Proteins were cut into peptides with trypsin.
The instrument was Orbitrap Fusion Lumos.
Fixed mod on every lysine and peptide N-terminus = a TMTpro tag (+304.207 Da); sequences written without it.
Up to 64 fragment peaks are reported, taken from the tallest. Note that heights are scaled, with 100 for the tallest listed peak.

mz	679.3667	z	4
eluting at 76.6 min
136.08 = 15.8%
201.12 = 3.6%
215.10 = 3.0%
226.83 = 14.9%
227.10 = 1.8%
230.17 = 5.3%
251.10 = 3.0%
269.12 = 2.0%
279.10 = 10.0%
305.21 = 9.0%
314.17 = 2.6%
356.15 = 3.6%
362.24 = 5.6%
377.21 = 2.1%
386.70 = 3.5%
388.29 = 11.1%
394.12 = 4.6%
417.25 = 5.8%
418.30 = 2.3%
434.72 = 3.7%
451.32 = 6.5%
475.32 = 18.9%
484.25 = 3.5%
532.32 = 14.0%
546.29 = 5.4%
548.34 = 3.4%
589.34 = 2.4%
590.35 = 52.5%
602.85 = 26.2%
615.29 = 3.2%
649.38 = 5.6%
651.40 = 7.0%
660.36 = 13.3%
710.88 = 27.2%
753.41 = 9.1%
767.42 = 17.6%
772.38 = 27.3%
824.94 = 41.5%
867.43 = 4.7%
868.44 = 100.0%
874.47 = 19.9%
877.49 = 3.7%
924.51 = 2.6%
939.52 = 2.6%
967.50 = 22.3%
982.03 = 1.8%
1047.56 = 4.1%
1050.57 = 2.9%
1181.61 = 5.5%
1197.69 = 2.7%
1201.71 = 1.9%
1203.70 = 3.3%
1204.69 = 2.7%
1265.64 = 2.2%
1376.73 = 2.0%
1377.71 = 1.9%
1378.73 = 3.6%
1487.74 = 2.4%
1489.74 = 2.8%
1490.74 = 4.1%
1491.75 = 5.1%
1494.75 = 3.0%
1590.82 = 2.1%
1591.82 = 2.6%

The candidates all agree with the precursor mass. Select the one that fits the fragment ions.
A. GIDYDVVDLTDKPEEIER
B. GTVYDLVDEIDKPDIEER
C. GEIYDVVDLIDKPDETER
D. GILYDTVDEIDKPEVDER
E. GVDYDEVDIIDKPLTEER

It is A, GIDYDVVDLTDKPEEIER. Match counts for b and y ions: 18 for A, 2 for B, 2 for C, 3 for D and 1 for E.

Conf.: very high
Ions assigned:
- b5, 868.44
- b3, 590.35
- y11 2+, 824.94
- y6, 772.38
- y9 2+, 710.88
- y7 2+, 602.85
- b6, 967.50
- y12 2+, 874.47
- b2, 475.32
- y10 2+, 767.42
- Y immonium, 136.08
- y8 2+, 660.36
- internal DY, 279.10
- b4, 753.41
- whole tag, 305.21
- y3, 417.25
- internal TDK, 649.38
- b1, 362.24
- b8, 1181.61
- y4, 546.29
- internal DYD, 394.12
- internal PEE, 356.15
- y6 2+, 386.70
- internal DK, 548.34
- internal DY-CO, 251.10
- internal DV, 215.10
- y7, 1204.69
- internal DVV, 314.17
- b10-H2O, 1377.71
- internal PE, 227.10